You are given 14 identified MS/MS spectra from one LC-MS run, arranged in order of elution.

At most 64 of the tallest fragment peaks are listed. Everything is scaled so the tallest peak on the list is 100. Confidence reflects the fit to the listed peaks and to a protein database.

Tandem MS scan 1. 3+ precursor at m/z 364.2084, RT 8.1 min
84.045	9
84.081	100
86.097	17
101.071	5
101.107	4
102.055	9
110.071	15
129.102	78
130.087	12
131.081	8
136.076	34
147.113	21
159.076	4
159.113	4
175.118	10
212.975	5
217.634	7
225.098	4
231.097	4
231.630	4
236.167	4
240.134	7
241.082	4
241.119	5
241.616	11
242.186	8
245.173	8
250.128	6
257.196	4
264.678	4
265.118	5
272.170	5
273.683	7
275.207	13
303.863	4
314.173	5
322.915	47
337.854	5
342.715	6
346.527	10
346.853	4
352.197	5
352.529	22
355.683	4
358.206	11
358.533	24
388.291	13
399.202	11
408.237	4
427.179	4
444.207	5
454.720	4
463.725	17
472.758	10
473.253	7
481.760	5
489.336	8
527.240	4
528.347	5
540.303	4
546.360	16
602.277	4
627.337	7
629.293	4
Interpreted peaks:
84.045	Imm-E-H2O
84.081	Imm-K-NH3
86.097	Imm-L/I
101.107	a1+
102.055	Imm-E
129.102	y1-H2O+
130.087	y1-NH3+
147.113	y1+
236.167	y4-H2O++
240.134	b2-H2O+
241.119	b2-NH3+
245.173	y4++
257.196	y2-H2O+
264.678	y5-H2O++
273.683	y5++
275.207	y2+
358.206	precursor-H2O+++
358.533	precursor-NH3+++
388.291	y3+
408.237	y8-H2O++
427.179	b4-NH3+
444.207	b4+
472.758	b9++
481.760	y9++
489.336	y4+
527.240	b5-H2O+
528.347	y5-H2O+
546.360	y5+
602.277	b6+
Proposed sequence: KEEGTGTLKK, probability 0.99
Matched intensity: 57%; From protein: Talin 2 (TLN2, F1MQI1); Measured neutral mass: 1089.603 Da

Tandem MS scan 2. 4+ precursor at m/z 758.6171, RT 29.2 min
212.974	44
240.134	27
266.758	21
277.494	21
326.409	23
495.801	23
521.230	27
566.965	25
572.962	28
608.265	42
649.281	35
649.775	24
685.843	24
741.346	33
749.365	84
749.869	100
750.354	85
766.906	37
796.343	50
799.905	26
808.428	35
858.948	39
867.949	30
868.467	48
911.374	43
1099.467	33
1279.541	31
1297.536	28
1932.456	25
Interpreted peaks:
521.230	y5+
608.265	y6+
649.281	y13++
766.906	b14++
796.343	y8+
808.428	b15-H2O++
858.948	b16-H2O++
867.949	b16++
911.374	y9+
1099.467	y11+
1279.541	y13-H2O+
1297.536	y13+
Proposed sequence: QEKPAERPVETPVATTPTSTDSTSGDSSR, probability 0.90
Matched intensity: 40%; Measured neutral mass: 3030.439 Da

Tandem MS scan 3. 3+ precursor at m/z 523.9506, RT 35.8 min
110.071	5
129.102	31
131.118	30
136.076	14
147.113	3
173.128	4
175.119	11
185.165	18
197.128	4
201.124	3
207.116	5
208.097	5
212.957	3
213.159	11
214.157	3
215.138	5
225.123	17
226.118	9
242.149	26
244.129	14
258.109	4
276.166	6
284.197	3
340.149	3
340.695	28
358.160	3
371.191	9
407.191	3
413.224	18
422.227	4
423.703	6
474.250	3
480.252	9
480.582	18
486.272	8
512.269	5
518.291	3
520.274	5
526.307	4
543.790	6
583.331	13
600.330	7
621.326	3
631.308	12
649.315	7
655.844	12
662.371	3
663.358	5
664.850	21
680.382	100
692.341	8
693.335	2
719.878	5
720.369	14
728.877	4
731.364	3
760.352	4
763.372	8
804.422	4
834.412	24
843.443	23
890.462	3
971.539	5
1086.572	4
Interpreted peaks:
110.071	Imm-H
136.076	Imm-Y
175.119	y1+
207.116	y3++
214.157	a2+
225.123	b2-NH3+
242.149	b2+
244.129	DK internal
258.109	QE internal
276.166	y2+
340.149	ELD-H2O internal
340.695	y6++
358.160	ELD internal
371.191	b3+
407.191	DKY internal
413.224	y3+
422.227	y7++
486.272	y8++
520.274	LDKY internal
526.307	y4+
543.790	y9++
583.331	y5+
600.330	y10++
655.844	y11-H2O++
662.371	y6-H2O+
663.358	y6-NH3+
664.850	y11++
680.382	y6+
719.878	y12-H2O++
720.369	y12-NH3++
728.877	y12++
843.443	y7+
890.462	b7+
971.539	y8+
1086.572	y9+
Proposed sequence: LQELDKYPGIHTR, probability 0.99
Matched intensity: 63%; From protein: Dehydrogenase/reductase SDR family member 6 (BDH2, Q3T046); Measured neutral mass: 1568.830 Da

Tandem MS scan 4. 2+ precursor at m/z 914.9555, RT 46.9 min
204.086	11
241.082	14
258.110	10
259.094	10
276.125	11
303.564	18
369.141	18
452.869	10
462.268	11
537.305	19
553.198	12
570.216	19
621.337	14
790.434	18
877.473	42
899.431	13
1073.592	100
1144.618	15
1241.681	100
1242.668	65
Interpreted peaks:
241.082	b2-H2O+
258.110	EQ internal
259.094	b2+
369.141	b3-H2O+
462.268	y4+
537.305	y11++
570.216	b6-H2O+
621.337	y13++
790.434	y8+
877.473	y9+
1073.592	y11+
1144.618	y12+
1241.681	y13+
Proposed sequence: EEQGGSPAPVSGASLSSLR, probability 0.90
Matched intensity: 74%; From protein: Tapasin-related protein (TAPBPL, F1N3G5); Measured neutral mass: 1827.896 Da

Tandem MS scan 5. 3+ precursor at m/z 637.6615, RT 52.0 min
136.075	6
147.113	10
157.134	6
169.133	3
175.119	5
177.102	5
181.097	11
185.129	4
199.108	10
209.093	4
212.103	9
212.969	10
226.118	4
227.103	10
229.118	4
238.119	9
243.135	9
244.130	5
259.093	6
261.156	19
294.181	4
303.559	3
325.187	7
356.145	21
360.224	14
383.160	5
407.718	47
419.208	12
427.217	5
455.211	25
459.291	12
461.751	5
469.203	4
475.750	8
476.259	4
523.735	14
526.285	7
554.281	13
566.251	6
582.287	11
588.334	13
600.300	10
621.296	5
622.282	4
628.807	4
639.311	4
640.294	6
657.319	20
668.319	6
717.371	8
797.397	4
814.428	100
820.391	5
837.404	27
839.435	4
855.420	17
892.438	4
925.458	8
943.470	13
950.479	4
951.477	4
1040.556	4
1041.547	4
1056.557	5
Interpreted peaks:
147.113	y1+
181.097	PT-H2O internal
199.108	PT internal
209.093	EP-H2O internal
212.103	b2+
227.103	EP internal
229.118	EV internal
243.135	LE internal
244.130	y2-NH3+
259.093	EE internal
261.156	y2+
356.145	EPE internal
360.224	y3+
383.160	b4-NH3+
407.718	y7++
455.211	PEEV internal
459.291	y4+
469.203	b5-H2O+
554.281	PEEVV internal
582.287	b6-H2O+
588.334	y5+
600.300	b6+
639.311	b7-H2O+
640.294	b7-NH3+
657.319	b7+
717.371	y6+
797.397	y7-NH3+
814.428	y7+
837.404	b9-H2O+
855.420	b9+
925.458	y8-H2O+
943.470	y8+
951.477	b10-NH3+
1056.557	y9+
Proposed sequence: NPSTSLGPTLEPEEVVNK, probability 0.99
Matched intensity: 74%; From protein: Estradiol 17-beta-dehydrogenase 11 (HSD17B11, Q2KIS5); Measured neutral mass: 1909.963 Da

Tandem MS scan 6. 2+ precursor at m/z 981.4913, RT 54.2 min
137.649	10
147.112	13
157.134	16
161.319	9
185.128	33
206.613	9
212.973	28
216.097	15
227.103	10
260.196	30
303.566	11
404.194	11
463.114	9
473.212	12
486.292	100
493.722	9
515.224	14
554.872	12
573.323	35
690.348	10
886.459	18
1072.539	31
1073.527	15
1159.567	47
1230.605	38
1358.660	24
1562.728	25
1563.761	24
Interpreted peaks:
147.112	y1+
157.134	a2+
185.128	b2+
216.097	SQ internal
227.103	PE internal
260.196	y2+
404.194	GFQA internal
473.212	QASW internal
486.292	y4+
573.323	y5+
886.459	y8+
1072.539	y9+
1159.567	y10+
1230.605	y11+
1358.660	y12+
Proposed sequence: ALSQGFQASWNQASPEIK, probability 0.99
Matched intensity: 70%; From protein: Retinol dehydrogenase 16 (all-trans) (RDH16, A0A3Q1N166); Measured neutral mass: 1960.968 Da

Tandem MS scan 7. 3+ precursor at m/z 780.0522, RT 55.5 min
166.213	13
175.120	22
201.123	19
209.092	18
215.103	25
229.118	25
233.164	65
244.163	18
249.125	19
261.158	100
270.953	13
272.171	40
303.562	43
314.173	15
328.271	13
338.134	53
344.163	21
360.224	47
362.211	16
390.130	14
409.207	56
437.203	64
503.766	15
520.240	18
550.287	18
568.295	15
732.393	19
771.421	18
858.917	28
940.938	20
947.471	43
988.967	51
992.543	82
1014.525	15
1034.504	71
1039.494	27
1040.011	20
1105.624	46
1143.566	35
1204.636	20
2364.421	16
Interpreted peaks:
175.120	y1+
233.164	a2+
261.158	b2+
272.171	y2+
362.211	b3+
771.421	y6+
858.917	y14++
988.967	y16++
1014.525	y8+
1039.494	y17++
1143.566	y9+
Proposed sequence: LFTPYTETEIENEEIEKPR, probability 0.90
Matched intensity: 32%; From protein: Rab proteins geranylgeranyltransferase component A (CHM, F1MS24); Measured neutral mass: 2337.135 Da

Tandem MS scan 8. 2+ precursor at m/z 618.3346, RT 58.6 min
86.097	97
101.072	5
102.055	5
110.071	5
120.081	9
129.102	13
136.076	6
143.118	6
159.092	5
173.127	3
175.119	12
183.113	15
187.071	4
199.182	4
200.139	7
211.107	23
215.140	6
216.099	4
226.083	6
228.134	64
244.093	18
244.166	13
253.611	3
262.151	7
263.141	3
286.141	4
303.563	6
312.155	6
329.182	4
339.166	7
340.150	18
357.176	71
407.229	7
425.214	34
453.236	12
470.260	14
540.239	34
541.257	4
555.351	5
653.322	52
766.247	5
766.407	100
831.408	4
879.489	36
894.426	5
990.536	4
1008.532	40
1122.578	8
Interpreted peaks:
86.097	Imm-L/I
102.055	Imm-E
136.076	Imm-Y
175.119	y1+
200.139	a2+
211.107	b2-NH3+
216.099	NE-CO internal
226.083	NE-H2O internal
228.134	b2+
244.093	NE internal
262.151	y2+
329.182	a3+
339.166	b3-H2O+
340.150	b3-NH3+
357.176	b3+
425.214	y3+
453.236	b4-NH3+
470.260	b4+
540.239	y4+
653.322	y5+
766.407	y6+
879.489	y7+
1008.532	y8+
1122.578	y9+
Proposed sequence: LNEILLDYSR, probability 0.99
Matched intensity: 82%; Measured neutral mass: 1234.655 Da

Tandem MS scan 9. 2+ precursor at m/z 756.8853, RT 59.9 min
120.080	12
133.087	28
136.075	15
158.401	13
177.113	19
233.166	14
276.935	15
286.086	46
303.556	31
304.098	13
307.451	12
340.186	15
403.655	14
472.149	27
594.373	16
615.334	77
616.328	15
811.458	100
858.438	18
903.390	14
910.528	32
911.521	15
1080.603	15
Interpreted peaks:
286.086	b2-H2O+
304.098	b2+
340.186	PLE internal
472.149	b4-H2O+
615.334	y5+
811.458	y7+
910.528	y8+
Proposed sequence: EC[+71.0371]EGIVPVPLEEK, probability 0.90
Matched intensity: 54%; From protein: Small ribosomal subunit protein bS6m (MRPS6, P82931); Measured neutral mass: 1511.756 Da

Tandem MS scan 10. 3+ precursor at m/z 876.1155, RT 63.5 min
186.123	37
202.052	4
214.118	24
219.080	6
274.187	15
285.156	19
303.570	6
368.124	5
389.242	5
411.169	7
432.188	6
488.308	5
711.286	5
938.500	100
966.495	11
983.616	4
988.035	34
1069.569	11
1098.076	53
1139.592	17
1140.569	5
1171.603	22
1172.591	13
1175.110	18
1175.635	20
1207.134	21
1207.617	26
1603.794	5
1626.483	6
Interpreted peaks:
186.123	a2+
214.118	b2+
219.080	AM[+15.9949] internal
274.187	y2+
285.156	b3+
368.124	M[+15.9949]GY internal
432.188	b4+
938.500	y16++
988.035	y17++
1069.569	y18++
1098.076	y19++
1139.592	y20-CH4SO++
1171.603	y20++
Proposed sequence: NVAM[+15.9949]GYVPYEYSRPGTPLLVEVR, probability 0.90
Matched intensity: 68%; From protein: Aminomethyltransferase, mitochondrial (AMT, P25285); Measured neutral mass: 2625.325 Da

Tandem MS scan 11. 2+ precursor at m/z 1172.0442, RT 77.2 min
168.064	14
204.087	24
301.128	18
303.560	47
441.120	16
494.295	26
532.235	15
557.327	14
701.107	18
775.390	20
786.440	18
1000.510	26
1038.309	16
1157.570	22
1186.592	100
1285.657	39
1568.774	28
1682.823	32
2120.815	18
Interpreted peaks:
301.128	b2+
494.295	y4+
1000.510	y8+
1186.592	y9+
1285.657	y10+
1568.774	y12+
1682.823	y14+
Proposed sequence: WNSSGEGGPWVWNTYQAYLK, probability 0.90
Matched intensity: 53%; From protein: Hydroxyproline dehydrogenase (PRODH2, A6QQ74); Measured neutral mass: 2342.074 Da

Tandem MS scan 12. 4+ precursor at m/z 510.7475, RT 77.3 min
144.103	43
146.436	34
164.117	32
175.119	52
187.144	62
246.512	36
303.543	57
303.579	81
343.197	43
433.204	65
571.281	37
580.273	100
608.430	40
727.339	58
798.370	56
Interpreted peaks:
175.119	y1+
187.144	a2+
343.197	b3+
433.204	y3+
580.273	y4+
727.339	y5+
Proposed sequence: TLQPEPDYGAAVAFFEER, probability 0.90
Matched intensity: 48%; From protein: N-acyl-aliphatic-L-amino acid amidohydrolase (ACY1, F6REA4); Measured neutral mass: 2038.961 Da

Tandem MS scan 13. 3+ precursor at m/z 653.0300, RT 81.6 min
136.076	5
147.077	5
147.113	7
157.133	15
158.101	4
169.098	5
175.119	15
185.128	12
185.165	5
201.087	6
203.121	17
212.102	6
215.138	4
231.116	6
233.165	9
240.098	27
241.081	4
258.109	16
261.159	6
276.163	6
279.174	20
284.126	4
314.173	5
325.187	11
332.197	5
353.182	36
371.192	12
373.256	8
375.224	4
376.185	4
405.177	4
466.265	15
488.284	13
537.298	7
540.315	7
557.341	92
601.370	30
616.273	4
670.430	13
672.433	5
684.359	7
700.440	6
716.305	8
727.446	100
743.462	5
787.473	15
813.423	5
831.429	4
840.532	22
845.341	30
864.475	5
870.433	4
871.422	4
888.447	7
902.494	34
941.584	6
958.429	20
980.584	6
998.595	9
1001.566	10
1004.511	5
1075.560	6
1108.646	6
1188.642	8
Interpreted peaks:
157.133	LA-CO internal
169.098	PA internal
175.119	y1+
185.128	LA internal
201.087	AE internal
215.138	TL internal
240.098	b2-H2O+
241.081	b2-NH3+
258.109	b2+
279.174	y5++
314.173	LAE internal
353.182	b3-H2O+
371.192	b3+
405.177	AEFG internal
466.265	b4-H2O+
537.298	b5-H2O+
540.315	y5-NH3+
557.341	y5+
670.430	y6+
684.359	b6+
727.446	y7+
831.429	b7+
840.532	y8+
870.433	b8-H2O+
871.422	b8-NH3+
888.447	b8+
941.584	y9+
980.584	y10-H2O+
998.595	y10+
1108.646	y12-H2O+
Proposed sequence: EQLLAEFGAGTLGLPALTR, probability 0.99
Matched intensity: 60%; From protein: Epiplakin 1 (EPPK1, A0A3Q1LMV9); Measured neutral mass: 1956.068 Da
Probably co-isolated: GHYTEGAELVDSVLDVVR [z=3] - y3+ 373.256, y4+ 488.284, y5+ 601.370, y6+ 700.440, b7+ 716.305, y7+ 787.473, b8+ 845.341, y8+ 902.494, b9+ 958.429, y9+ 1001.566

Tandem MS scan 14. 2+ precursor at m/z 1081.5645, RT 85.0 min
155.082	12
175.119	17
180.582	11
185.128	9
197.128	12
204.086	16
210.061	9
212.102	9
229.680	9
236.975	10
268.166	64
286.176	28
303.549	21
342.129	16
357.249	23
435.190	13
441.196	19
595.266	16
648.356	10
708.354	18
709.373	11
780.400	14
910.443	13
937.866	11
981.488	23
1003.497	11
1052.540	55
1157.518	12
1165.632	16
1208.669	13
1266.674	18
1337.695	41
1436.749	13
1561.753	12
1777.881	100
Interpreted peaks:
175.119	y1+
185.128	IA internal
197.128	VP internal
268.166	b3-H2O+
286.176	b3+
342.129	PDE internal
441.196	VPDE internal
708.354	b7-H2O+
981.488	y9+
1052.540	y10+
1165.632	y11+
1266.674	y12+
1337.695	y13+
1436.749	y14+
1777.881	y17+
Proposed sequence: VSVVPDEVATIAAEITAFSSR, probability 0.90
Matched intensity: 63%; From protein: FAD synthase (FLAD1, F6R6Q1); Measured neutral mass: 2161.114 Da

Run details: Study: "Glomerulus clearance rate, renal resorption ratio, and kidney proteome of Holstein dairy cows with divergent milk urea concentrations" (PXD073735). The sample was prepared from Bos taurus. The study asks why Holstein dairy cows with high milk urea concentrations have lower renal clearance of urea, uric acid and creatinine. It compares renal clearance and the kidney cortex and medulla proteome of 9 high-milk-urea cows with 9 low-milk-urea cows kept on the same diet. Recorded for this sample: strain: German Holstein; material: kidney cortex and medulla; medium: total mixed ration, 15% crude protein. The proteins underwent trypsin digestion. Mass spectrometer used: Q Exactive HF.